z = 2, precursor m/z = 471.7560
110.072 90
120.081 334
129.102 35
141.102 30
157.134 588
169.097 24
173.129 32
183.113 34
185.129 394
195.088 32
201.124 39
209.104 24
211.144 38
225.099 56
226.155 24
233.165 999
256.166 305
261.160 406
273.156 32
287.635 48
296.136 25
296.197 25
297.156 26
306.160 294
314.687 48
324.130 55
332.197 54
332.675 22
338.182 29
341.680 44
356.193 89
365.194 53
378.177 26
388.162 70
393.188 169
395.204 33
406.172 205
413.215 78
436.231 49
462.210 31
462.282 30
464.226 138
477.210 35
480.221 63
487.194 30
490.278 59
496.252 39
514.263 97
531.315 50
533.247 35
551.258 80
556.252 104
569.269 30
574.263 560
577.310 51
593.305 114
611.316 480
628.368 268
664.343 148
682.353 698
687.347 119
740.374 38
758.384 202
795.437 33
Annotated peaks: 406.172 is y_3 +HSY, 477.210 is y_4 +A, 574.263 is y_5 +P, 287.635 is y_5^2, 687.347 is y_6 +L, 758.384 is y_7 +A, 185.129 is b_2 +AL, 256.166 is b_3 +A, 388.162 is y_3-H2O, 556.252 is y_5-H2O, 740.374 is y_7-H2O, 157.134 is a_2, 296.136 is internal AHS, 393.188 is internal PAHS, 110.072 is imm(H)
Possible sequences: {"ALALPAHSY": "99%"}
Modified residues: none; Error: +0.4 ppm; Intensity explained: 35%; Cleavages seen: 5 of 8; Protein's organism: Homo sapiens; Observed mass: 941.497 Da; Order not fixed by the main ion series: A1-L2, H7-Y9
Probable co-eluting peptide: FIAPTGHSL (2+, m/z 471.76): 261.160 is b_2, 332.197 is b_3, 356.193 is y_3, 413.215 is y_4, 514.263 is y_5, 611.316 is y_6, 682.353 is y_7, 795.437 is y_8

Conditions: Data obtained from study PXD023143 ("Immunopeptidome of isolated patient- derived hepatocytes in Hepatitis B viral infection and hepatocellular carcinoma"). Sample: Homo sapiens. Recorded for this sample: extract: HLA-I bound peptides (immunoprecipitation). These are peptides measured without any protease digest. The measurements used Orbitrap Fusion Lumos as the mass spectrometer and HCD for fragmentation.